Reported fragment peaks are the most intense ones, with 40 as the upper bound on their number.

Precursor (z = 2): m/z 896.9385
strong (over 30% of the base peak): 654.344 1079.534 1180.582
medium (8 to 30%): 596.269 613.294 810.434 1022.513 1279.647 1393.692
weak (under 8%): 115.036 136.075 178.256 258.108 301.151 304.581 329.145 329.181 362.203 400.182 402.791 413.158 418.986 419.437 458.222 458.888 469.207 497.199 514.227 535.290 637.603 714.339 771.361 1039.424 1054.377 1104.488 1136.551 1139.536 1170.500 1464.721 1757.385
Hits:
  GAEAANVTGPDGVPVEGSR(+10.01) (confidence 99%)
Elemental formula: C67[13C]6H119N19[15N]4O29
Share of listed intensity explained: 88%
Bond coverage: 11 of 18
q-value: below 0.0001
Protein match: Y-box-binding protein 3 (YBX3, P16989)
Position in protein: 151-169
Neutral mass: 1791.862 Da
Order taken from the database: G1-E3, P10-D11, G12-V13, P14-V15, G17-R19
Labelled peaks: y12 1180.582 | y11 1079.534 | y6 654.344 | y10 1022.513 | y8 810.434 | y14 1393.692 | y13 1279.647 | b7 613.294 | b7-NH3 596.269 | b6-NH3 497.199 | b5 400.182 | y3 329.181 | b13 1139.536 | y4 458.222 | b4 329.145 | b8 714.339 | b3 258.108 | a4 301.151 | b9 771.361 | b6 514.227

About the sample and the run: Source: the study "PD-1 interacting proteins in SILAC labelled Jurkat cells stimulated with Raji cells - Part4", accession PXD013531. organism=Homo sapiens. Sample conditions: strain: Jurkat T cells with heavy-labelled Raji B cells; material: PD-1-OST affinity-purified complexes from cell lysate; extract: Strep-Tactin affinity purification. The digest was prepared with trypsin. The peptides were measured on Orbitrap Fusion Lumos. Charge deconvolution was applied to those fragments whose charge was readable.